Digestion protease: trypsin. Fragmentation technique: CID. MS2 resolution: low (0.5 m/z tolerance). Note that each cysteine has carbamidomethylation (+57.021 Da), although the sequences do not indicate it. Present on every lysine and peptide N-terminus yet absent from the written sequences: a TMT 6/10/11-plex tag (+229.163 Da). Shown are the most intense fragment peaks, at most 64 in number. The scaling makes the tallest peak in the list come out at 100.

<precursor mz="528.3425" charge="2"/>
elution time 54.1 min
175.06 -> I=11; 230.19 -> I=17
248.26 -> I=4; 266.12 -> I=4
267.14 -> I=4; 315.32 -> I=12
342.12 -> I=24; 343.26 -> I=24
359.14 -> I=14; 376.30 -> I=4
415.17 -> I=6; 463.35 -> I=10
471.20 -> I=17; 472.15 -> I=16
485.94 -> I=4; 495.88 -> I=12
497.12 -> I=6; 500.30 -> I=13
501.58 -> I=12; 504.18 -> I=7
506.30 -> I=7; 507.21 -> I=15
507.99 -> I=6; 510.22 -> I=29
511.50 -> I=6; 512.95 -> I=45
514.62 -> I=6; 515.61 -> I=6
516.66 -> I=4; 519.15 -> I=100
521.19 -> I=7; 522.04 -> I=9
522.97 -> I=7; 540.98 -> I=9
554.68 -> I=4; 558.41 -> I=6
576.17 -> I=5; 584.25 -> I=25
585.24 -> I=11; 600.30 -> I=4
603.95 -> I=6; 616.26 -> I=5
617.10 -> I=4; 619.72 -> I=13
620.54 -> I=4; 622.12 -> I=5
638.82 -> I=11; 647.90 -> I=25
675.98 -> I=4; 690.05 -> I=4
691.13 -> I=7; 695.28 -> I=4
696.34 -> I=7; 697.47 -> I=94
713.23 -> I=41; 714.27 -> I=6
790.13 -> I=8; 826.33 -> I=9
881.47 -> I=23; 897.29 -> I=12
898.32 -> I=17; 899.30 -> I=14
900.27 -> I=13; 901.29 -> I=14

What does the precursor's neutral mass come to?
1054.670 Da, which is the difference m/z − 1.00728 multiplied by 2.

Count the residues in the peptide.
Length: 7 residues.

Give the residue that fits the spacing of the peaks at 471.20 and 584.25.
That is a gap of 113.05, so it matches leucine or isoleucine (L/I) (residue mass 113.08).

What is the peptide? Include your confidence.
IQLLPSR 0.90

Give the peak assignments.
175.06 y1, 359.14 y3, 472.15 y4, 585.24 y5, 713.23 y6, 471.20 b2, 584.25 b3, 697.47 b4, 881.47 b6, 342.12 y3-NH3, 695.28 y6-H2O, 696.34 y6-NH3, 519.15 precursor-H2O 2+, 714.27 y6 iso1